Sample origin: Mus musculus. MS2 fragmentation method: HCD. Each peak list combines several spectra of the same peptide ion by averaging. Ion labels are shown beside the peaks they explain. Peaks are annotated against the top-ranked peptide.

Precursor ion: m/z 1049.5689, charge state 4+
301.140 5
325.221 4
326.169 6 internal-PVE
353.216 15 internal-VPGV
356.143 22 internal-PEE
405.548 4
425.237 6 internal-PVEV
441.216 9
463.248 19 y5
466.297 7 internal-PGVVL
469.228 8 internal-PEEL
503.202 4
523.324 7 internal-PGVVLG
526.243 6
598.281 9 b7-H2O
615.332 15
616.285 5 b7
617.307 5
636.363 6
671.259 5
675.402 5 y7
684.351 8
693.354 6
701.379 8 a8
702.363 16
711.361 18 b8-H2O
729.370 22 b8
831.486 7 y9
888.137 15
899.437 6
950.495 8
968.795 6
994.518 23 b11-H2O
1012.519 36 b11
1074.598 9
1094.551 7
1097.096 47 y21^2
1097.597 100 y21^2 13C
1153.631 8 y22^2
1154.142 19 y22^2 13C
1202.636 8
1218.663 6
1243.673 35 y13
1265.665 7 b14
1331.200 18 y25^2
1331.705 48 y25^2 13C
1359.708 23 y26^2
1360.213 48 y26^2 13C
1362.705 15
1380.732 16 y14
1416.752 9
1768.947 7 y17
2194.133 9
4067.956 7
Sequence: LSGTGEALPSVPGVVLGPEELPVEVLQFHPTVDGVLVSTAGK [90%]
Chemical formula: C190H308N46O60
Monoisotopic mass: 4194.2464 Da
Protein: Coronin-7 (Coro7, Q9D2V7)
Organism: Mus musculus